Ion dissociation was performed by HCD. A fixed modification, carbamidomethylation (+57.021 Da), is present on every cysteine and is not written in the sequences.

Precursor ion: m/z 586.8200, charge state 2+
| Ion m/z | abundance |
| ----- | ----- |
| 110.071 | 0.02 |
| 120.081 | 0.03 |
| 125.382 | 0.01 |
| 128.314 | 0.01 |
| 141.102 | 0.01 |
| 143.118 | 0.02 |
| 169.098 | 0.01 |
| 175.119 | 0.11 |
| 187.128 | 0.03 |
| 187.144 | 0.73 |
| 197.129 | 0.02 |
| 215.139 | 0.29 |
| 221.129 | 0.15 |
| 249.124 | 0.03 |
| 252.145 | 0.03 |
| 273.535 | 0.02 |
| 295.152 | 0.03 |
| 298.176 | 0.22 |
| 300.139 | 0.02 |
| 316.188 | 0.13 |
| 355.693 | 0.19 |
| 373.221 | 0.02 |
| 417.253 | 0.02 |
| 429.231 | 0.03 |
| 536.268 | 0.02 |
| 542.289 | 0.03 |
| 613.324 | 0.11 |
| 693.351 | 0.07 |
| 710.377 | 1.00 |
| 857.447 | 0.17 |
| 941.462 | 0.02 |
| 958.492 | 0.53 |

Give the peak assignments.
y1 +R 175.119, y4 +MVH 542.289, y5 +A 613.324, y6 +P 710.377, y6++ 355.693, y7 +F 857.447, y7++ 429.231, y8 +T 958.492, b2 +TI 215.139, b3 +T 316.188, y2-NH3 295.152, y6-NH3 693.351, y8-NH3 941.462, b2-H2O 197.129, b3-H2O 298.176, a2 187.144, internal PA-CO 141.102, internal PA 169.098, internal TF-CO 221.129, internal TF 249.124, internal PAM 300.139, internal PAMVH 536.268, imm H 110.071, imm F 120.081

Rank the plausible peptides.
TITFPAMVHR
Chance of being right: 90%